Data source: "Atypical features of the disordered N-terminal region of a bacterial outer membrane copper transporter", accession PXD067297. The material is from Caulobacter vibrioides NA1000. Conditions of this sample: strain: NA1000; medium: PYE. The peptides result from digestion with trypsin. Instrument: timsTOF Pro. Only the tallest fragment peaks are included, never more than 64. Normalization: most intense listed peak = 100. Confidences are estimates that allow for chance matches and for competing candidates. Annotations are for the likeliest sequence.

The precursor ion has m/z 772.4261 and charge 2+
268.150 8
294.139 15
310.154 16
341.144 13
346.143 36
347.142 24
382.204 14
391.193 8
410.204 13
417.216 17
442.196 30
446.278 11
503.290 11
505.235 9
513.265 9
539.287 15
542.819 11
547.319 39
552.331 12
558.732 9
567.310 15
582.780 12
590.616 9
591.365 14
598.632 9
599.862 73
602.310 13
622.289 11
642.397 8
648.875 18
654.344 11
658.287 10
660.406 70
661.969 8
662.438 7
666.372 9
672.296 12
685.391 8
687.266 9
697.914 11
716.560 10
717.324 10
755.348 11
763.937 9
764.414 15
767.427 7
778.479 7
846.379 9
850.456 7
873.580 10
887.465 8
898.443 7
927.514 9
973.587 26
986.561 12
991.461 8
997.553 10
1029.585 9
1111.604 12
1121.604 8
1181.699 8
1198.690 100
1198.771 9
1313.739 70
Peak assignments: 446.278 [y(4)] | 547.319 [y(5)] | 660.406 [y(6)] | 973.587 [y(9)] | 599.862 [y(11)^2] | 1313.739 [y(12)] | 346.143 [b(3)] | 672.296 [b(6)] | 997.553 [b(9)] | 642.397 [y(6)-18] | 542.819 [y(10)-17^2] | 1181.699 [y(11)-17] | 697.914 [y(13)-18^2] | 341.144 [int. DPQ] | 442.196 [int. DPQT]
Best candidate: MVDPQTVLLTGLTR - 99%
Elemental formula: C67H118N18O21S
Bond coverage: 7 of 13